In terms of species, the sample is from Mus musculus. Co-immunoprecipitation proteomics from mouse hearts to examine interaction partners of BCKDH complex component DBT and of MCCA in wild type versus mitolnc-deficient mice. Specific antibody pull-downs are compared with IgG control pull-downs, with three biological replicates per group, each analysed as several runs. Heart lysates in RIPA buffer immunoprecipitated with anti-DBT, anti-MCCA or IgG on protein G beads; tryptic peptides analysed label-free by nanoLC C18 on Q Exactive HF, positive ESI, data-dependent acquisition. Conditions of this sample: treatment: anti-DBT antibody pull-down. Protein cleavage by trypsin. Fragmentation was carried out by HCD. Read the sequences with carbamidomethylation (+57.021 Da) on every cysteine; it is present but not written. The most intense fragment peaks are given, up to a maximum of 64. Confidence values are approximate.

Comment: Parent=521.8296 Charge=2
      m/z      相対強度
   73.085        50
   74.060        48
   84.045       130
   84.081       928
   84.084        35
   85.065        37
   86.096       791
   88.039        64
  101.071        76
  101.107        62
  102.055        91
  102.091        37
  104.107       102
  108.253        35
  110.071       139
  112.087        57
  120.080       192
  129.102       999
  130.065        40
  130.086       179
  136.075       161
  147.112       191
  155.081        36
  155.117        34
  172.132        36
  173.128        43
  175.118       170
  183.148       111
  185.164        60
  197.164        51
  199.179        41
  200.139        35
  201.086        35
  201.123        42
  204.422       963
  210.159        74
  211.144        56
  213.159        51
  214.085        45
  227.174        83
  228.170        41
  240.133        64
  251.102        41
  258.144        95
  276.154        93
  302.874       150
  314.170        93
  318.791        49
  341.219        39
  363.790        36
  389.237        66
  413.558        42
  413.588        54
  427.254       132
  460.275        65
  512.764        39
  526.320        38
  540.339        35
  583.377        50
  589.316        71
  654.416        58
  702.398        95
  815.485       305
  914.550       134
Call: KVLLEAIEK (confidence 99%)
Error: +1.2 ppm
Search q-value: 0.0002
Protein: Pre-mRNA-processing factor 39 (Prpf39, Q8K2Z2)
Residues: 512-520
Species: Mus musculus
Labelled peaks: 129.10 is y1-H2O | 84.08 is imm(K-NH3) | 86.10 is imm(L/I) | 815.49 is y7 | 147.11 is y1 | 130.09 is y1-NH3 | 914.55 is y8 | 427.25 is internal-LLEA | 84.05 is imm(E-H2O) | 258.14 is y2-H2O | 702.40 is y6 | 314.17 is internal-LEA | 276.15 is y2 | 102.06 is imm(E) | 210.16 is b2-H2O | 589.32 is y5 | 389.24 is y3 | 460.28 is y4 | 101.11 is a1 | 654.42 is b6 | 211.14 is b2-NH3 | 583.38 is b5 | 228.17 is b2